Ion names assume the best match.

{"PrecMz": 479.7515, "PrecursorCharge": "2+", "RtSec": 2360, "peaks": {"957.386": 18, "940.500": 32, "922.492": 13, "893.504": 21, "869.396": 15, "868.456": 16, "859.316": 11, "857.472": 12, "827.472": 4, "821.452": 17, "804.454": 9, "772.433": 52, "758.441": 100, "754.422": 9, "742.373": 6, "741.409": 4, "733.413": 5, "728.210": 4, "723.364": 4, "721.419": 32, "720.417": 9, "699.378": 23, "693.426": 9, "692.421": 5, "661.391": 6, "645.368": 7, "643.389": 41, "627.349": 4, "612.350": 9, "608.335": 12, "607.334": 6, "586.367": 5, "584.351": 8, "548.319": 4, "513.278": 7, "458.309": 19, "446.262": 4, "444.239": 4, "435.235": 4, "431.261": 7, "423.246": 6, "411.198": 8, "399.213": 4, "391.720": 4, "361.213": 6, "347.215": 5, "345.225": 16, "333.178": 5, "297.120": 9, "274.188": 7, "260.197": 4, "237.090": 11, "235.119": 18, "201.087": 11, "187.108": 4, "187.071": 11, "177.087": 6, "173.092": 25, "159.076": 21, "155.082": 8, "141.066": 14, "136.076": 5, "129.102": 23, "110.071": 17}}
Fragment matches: 772.433 is y7, 643.389 is y6, 159.076 is a2, 458.309 is y4, 345.225 is y3, 187.071 is b2, 754.422 is y7-H2O, 274.188 is y2, 586.367 is y5
Sequence: GEEGQLARV (confidence 99%)
Elemental formula: C39H67N13O15
Matched intensity: 22%
Backbone bonds with an ion: 6 of 8
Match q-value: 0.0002
Measured neutral mass: 957.488 Da
Residues the ladder does not order: G1-E2, R8-V9
Probably mixed in: AEPSKLNSI/2 at m/z 479.76, with 201.087 is b2, 333.178 is y3, 446.262 is y4, 661.391 is y6, 758.441 is y7

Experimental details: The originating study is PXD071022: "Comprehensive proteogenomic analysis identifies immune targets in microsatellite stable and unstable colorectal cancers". The sample was prepared from Homo sapiens. The peptides went into the measurement without being digested by a protease. What were the spectra measured on? Orbitrap Ascend.